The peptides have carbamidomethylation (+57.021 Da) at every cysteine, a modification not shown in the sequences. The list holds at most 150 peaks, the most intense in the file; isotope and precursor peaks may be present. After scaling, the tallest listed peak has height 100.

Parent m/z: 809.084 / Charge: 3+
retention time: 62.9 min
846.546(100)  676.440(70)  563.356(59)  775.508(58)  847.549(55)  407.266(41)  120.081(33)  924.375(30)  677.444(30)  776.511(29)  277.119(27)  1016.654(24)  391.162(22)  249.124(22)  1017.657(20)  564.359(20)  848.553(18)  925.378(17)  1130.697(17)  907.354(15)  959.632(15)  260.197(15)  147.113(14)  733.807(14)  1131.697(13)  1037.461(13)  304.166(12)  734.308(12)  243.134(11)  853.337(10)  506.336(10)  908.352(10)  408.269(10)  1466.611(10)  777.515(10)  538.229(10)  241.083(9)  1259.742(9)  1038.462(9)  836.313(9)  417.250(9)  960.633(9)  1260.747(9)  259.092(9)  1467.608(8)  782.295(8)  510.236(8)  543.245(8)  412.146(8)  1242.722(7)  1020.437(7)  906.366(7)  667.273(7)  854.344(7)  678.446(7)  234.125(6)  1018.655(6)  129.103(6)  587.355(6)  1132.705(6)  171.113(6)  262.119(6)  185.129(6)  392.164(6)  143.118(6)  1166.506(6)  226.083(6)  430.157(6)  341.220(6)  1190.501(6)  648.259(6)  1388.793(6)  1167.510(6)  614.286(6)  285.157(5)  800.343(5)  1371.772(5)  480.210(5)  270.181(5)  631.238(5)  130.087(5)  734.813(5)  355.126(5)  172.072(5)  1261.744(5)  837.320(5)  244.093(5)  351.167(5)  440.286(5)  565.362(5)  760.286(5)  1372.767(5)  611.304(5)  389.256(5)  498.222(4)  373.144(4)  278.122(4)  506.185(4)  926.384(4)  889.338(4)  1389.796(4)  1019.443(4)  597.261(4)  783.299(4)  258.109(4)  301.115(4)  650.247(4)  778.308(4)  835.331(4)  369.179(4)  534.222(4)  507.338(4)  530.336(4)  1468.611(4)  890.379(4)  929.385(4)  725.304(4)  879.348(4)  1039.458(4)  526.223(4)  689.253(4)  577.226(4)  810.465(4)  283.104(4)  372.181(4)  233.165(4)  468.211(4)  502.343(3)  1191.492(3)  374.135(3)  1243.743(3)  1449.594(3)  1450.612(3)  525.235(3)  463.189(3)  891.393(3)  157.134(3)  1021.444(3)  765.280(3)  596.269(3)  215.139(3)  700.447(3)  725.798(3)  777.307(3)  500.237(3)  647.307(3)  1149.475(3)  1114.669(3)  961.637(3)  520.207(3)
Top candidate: FENFEDAALEENGLAVIGVFLK - 0.99
Matched intensity: 83%
Residues whose order the peaks leave open: F1-E2
Ions assigned:
  120.08 imm(F)
  129.10 y1-H2O
  130.09 y1-NH3
  143.12 internal GL-CO
  147.11 y1
  157.13 internal AL-CO
  171.11 internal GL
  172.07 internal NG
  185.13 internal AL
  215.14 internal LE-CO
  226.08 internal EN-H2O
  234.13 internal NF-CO
  241.08 internal EE-H2O
  243.13 internal LE
  244.09 internal EN
  249.12 a2
  258.11 internal DAA
  259.09 internal EE
  260.20 y2
  262.12 internal NF
  270.18 internal VIG
  277.12 b2
  278.12 b2 iso1
  283.10 internal ENG-H2O
  285.16 internal NGL
  301.12 internal ENG
  304.17 internal GVF
  341.22 internal GLAV
  374.14 b3-NH3
  389.26 y3-H2O
  391.16 b3
  392.16 b3 iso1
  407.27 y3
  408.27 y3 iso1
  417.25 internal IGVF
  430.16 internal EENG
  506.34 y4
  507.34 y4 iso1
  510.24 a4
  520.21 internal ENFE
  538.23 b4
  563.36 y5
  564.36 y5 iso1
  565.36 y5 iso2
  650.25 b5-NH3
  667.27 b5
  676.44 y6
  677.44 y6 iso1
  678.45 y6 iso2
  765.28 b6-NH3
  775.51 y7
  776.51 y7 iso1
  777.52 y7 iso2
  782.30 b6
  783.30 b6 iso1
  835.33 b7-H2O
  836.31 b7-NH3
  837.32 b7-NH3 iso1
  846.55 y8
  847.55 y8 iso1
  848.55 y8 iso2
  853.34 b7
  854.34 b7 iso1
  906.37 b8-H2O
  907.35 b8-NH3
  908.35 b8-NH3 iso1
  924.38 b8
  925.38 b8 iso1
  926.38 b8 iso2
  959.63 y9
  960.63 y9 iso1
  961.64 y9 iso2
  1016.65 y10
  1017.66 y10 iso1
  1018.66 y10 iso2
  1019.44 b9-H2O
  1020.44 b9-NH3
  1021.44 b9-NH3 iso1
  1037.46 b9
  1038.46 b9 iso1
  1039.46 b9 iso2
  1130.70 y11
  1131.70 y11 iso1
  1132.71 y11 iso2
  1149.48 b10-NH3
  1166.51 b10
  1167.51 b10 iso1
  1242.72 y12-NH3
  1259.74 y12
  1260.75 y12 iso1
  1261.74 y12 iso2
  1388.79 y13
  1389.80 y13 iso1
  1449.59 b13-NH3
  1466.61 b13
  1467.61 b13 iso1
  1468.61 b13 iso2

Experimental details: Organism: Homo sapiens. Protease used: trypsin. The technique used to fragment the peptides was HCD.